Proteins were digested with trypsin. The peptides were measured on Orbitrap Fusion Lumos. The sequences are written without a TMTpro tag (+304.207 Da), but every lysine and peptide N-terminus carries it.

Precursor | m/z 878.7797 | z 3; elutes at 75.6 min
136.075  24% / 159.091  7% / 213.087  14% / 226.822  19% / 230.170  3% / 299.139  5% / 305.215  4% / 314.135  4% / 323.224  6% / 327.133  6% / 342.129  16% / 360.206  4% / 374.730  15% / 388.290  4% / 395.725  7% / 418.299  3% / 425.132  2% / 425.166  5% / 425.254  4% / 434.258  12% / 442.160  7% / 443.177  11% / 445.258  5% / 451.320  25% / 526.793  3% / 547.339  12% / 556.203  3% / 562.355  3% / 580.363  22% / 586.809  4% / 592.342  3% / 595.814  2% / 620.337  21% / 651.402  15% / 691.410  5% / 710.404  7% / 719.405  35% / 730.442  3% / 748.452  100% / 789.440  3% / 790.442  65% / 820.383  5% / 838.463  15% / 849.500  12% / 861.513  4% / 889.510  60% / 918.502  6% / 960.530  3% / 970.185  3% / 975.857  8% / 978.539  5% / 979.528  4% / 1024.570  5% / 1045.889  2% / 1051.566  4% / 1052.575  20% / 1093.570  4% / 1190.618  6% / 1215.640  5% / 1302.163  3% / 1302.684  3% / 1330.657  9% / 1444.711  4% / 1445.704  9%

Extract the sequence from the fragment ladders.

At charge 3+, a precursor m/z of 878.7797 gives a neutral mass of 2633.317 Da.

The y ladder begins at 19.018 (water plus a proton) and is read from the C-terminus:
y1 451.320: +432.302 = K(+304.21)
y2 580.363: +129.043 = E
y3 651.402: +71.039 = A
y4 748.452: +97.050 = P
y5 849.500: +101.048 = T
y6 978.539: +129.039 = E
y7 1093.570: +115.031 = D
y8 1190.618: +97.048 = P
Step from the final y ion to the whole peptide (MH+): 1443.71 = residues not identified by this step

The b ladder begins at 1.007 (a proton) and is read from the N-terminus:
b1 434.258: +433.251 = E with the terminal +304.21
b2 620.337: +186.079 = W
b3 719.405: +99.068 = V
b4 790.442: +71.037 = A
b5 889.510: +99.068 = V
b6 1052.575: +163.065 = Y
b7 1215.640: +163.065 = Y
b8 1330.657: +115.017 = D
b9 1444.711: +114.054 = N

The peptide matched here is EWVAVYYDNPDETPAEK; its mass is calculated as 2633.315 Da.

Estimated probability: 0.99
Identified fragments: 136.075 (immonium Y); 159.091 (immonium W); 213.087 (internal PD); 299.139 (internal YY-CO); 305.215 (tag ion); 327.133 (internal YY); 342.129 (internal PDE); 374.730 (y4++); 425.254 (y5++); 434.258 (b1+); 442.160 (internal YYD); 443.177 (internal PDET); 451.320 (y1+); 556.203 (internal YYDN); 562.355 (y2-H2O+); 580.363 (y2+); 586.809 (y8-H2O++); 592.342 (a2+); 595.814 (y8++); 620.337 (b2+); 651.402 (y3+); 691.410 (a3+); 719.405 (b3+); 730.442 (y4-H2O+); 748.452 (y4+); 790.442 (b4+); 849.500 (y5+); 861.513 (a5+); 889.510 (b5+); 960.530 (y6-H2O+); 978.539 (y6+); 1052.575 (b6+); 1093.570 (y7+); 1190.618 (y8+); 1215.640 (b7+); 1330.657 (b8+); 1444.711 (b9+)